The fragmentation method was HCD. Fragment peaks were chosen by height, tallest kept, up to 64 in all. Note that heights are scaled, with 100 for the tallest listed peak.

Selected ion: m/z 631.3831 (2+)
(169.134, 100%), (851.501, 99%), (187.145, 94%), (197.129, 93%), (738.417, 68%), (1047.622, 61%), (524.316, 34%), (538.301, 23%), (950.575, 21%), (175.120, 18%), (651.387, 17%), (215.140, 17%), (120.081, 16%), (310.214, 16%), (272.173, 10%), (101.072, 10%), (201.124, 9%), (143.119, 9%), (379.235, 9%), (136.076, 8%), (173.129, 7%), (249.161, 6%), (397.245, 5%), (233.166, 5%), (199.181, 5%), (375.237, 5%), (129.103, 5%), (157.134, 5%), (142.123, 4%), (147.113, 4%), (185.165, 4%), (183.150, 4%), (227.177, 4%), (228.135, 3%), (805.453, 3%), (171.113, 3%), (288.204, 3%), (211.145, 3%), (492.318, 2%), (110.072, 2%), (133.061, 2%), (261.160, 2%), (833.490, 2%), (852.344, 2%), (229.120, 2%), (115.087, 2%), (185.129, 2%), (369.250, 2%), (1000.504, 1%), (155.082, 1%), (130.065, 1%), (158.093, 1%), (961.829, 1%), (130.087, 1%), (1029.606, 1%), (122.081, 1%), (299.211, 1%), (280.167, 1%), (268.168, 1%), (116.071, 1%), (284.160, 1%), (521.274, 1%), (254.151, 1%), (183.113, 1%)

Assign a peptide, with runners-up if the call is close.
{"TIPVISLYSLR": "very high, 99%"}

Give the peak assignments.
175.12: y1, 288.20: y2, 375.24: y3, 538.30: y4, 651.39: y5, 738.42: y6, 851.50: y7, 950.58: y8, 1047.62: y9, 524.32: y9(2+), 215.14: b2, 158.09: y1-17, 521.27: y4-17, 833.49: y7-18, 1029.61: y9-18, 197.13: b2-18, 187.15: a2, 173.13: int. IS-28, 183.11: int. IS-18, 183.15: int. IP-28, 201.12: int. IS, 211.15: int. IP, 310.21: int. IPV, 397.25: int. PVIS, 136.08: immonium Y

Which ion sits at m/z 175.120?
That's y1 at m/z 175.120, in other words the last residue (R), charge 1+.

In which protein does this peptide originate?
Alanine--glyoxylate aminotransferase (AGXT, P21549), residues 263 to 273.